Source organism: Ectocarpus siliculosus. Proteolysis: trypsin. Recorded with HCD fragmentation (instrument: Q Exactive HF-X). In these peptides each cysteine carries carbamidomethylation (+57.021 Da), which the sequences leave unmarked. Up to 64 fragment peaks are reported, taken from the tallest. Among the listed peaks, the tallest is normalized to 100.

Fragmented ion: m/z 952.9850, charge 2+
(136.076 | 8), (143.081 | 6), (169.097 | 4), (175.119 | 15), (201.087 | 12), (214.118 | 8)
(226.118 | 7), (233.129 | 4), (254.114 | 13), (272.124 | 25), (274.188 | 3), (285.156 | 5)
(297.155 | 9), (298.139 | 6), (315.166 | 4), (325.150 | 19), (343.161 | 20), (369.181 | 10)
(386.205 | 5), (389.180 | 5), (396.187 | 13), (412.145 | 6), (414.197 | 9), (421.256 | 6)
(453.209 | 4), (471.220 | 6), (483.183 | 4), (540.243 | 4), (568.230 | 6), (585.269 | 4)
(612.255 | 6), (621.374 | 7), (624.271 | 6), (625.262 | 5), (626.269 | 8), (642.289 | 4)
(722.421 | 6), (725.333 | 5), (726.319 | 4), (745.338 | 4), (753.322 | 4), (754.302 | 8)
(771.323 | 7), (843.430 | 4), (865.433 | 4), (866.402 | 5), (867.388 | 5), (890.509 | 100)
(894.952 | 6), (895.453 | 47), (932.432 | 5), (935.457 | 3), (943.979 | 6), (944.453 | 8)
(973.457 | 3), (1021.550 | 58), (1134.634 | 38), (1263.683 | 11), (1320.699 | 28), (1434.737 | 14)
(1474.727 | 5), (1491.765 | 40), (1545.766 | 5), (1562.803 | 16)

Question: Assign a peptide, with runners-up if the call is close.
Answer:
1. EAAAAGNGEIMPATSLFVR (0.99)

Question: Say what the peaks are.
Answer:
890.509	y8
1021.550	y9
1491.765	y14
1134.634	y10
1320.699	y12
272.124	b3
343.161	b4
325.150	b4-H2O
1562.803	y15
175.119	y1
1434.737	y13
396.187	b5-H2O
254.114	b3-H2O
201.087	b2
1263.683	y11
414.197	b5
214.118	int AAA
754.302	b9-NH3
771.323	b9
621.374	y5
943.979	p-H2O^2
421.256	y3
624.271	b8-H2O
143.081	int AA
471.220	b6
722.421	y6
1474.727	y14-NH3
386.205	a5
866.402	b10-H2O
285.156	int AAAA
625.262	b8-NH3
1545.766	y15-NH3
867.388	b10-NH3
453.209	b6-H2O
753.322	b9-H2O
315.166	a4
642.289	b8
169.097	int PA
274.188	y2

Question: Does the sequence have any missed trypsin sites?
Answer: The peptide contains none.

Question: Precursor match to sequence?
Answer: Referenced to the computed m/z of 952.9804, the error is +4.9 ppm.